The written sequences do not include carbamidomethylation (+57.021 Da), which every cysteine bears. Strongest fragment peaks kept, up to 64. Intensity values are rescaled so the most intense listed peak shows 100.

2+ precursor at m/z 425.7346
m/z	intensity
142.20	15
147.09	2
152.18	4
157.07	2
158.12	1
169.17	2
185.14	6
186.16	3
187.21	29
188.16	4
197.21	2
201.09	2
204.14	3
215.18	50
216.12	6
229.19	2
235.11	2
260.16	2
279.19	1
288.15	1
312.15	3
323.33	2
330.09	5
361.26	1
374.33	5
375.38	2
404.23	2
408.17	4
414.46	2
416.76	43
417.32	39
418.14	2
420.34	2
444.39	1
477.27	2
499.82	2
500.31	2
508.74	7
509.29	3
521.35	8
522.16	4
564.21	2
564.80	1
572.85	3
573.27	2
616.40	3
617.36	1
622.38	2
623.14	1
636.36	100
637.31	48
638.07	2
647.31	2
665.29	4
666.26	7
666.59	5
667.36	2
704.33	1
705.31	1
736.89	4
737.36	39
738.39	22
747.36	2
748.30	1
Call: ITDFGLGK
Estimated probability: 99%
Lower-ranked matches: nothing close
PTMs: none; Elemental formula: C39H63N9O12; Monoisotopic mass: 849.4596 Da; Mass error: -5.8 ppm; Matched intensity: 67%; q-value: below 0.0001; Source protein: Protein kinase domain-containing protein (AB1Y20_019018, A0AB34JT94); Location: 159-166; Protein's organism: Prymnesium parvum
Peak annotations: a(2) at 187.21; y(2) at 204.14; b(2) at 215.18; b(3)-H2O at 312.15; b(3) at 330.09; y(4) at 374.33; y(4) iso1 at 375.38; p-H2O²⁺ at 416.76; b(4) at 477.27; y(5) at 521.35; y(6) at 636.36; y(6) iso1 at 637.31; b(6) at 647.31; y(7) at 737.36; y(7) iso1 at 738.39

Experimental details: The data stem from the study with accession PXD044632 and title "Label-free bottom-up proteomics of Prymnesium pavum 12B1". Taxon: Prymnesium parvum. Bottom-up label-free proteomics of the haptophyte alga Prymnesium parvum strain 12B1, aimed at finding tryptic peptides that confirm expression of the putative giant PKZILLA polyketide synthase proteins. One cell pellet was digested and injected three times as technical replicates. Proteins were proteolysed with trypsin. MS2 spectra: CID, acquired on Orbitrap Fusion. The fragment scans are low resolution (about ±0.5 m/z).